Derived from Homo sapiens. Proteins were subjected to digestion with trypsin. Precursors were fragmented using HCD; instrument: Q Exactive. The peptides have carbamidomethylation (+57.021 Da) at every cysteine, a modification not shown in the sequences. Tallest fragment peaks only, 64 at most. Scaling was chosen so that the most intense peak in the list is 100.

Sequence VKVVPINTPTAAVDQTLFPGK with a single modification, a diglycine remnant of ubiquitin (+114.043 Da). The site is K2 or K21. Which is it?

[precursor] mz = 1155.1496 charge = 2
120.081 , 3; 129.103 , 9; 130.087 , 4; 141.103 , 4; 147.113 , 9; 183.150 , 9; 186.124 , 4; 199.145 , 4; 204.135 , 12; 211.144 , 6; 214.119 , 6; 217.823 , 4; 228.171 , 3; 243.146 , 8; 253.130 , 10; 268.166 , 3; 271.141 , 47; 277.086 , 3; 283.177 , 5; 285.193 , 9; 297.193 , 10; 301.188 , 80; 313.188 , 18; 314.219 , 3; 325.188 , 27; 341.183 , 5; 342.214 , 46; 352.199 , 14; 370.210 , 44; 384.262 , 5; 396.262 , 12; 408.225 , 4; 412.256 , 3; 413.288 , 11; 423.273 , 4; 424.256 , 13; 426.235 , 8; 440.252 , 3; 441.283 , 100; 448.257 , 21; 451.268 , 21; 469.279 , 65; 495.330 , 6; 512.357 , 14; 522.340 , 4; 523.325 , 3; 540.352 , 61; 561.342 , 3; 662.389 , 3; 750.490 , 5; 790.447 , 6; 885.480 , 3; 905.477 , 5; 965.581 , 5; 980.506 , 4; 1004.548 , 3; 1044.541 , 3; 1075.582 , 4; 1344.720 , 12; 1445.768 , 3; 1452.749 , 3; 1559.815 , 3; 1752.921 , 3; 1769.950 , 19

It sits on K2: VK[GG]VVPINTPTAAVDQTLFPGK. The fragment evidence, y3 at 301.188, b3 at 441.283 and b4 at 540.352, agrees with K2 but not with K21.

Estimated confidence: firm
Peak identities:
| m/z | ion |
|---|---|
| 120.081 | imm. F |
| 129.103 | y1-H2O |
| 130.087 | y1-NH3 |
| 147.113 | y1 |
| 183.150 | int(PI-CO) |
| 186.124 | y2-H2O |
| 199.145 | int(VV) |
| 204.135 | y2 |
| 211.144 | int(PI) |
| 283.177 | y3-H2O |
| 301.188 | y3 |
| 314.219 | a2 |
| 325.188 | b2-NH3 |
| 341.183 | int(PTAA) |
| 342.214 | b2 |
| 413.288 | a3 |
| 423.273 | b3-H2O |
| 424.256 | b3-NH3 |
| 426.235 | int(PINT) |
| 440.252 | int(PTAAV) |
| 441.283 | b3 |
| 448.257 | y4 |
| 512.357 | a4 |
| 522.340 | b4-H2O |
| 523.325 | b4-NH3 |
| 540.352 | b4 |
| 561.342 | y5 |
| 662.389 | y6 |
| 750.490 | b6 |
| 790.447 | y7 |
| 885.480 | y17^2 |
| 905.477 | y8 |
| 965.581 | b8 |
| 1004.548 | y9 |
| 1075.582 | y10 |
| 1344.720 | y13 |
| 1445.768 | y14 |
| 1559.815 | y15 |
| 1752.921 | y17-NH3 |
| 1769.950 | y17 |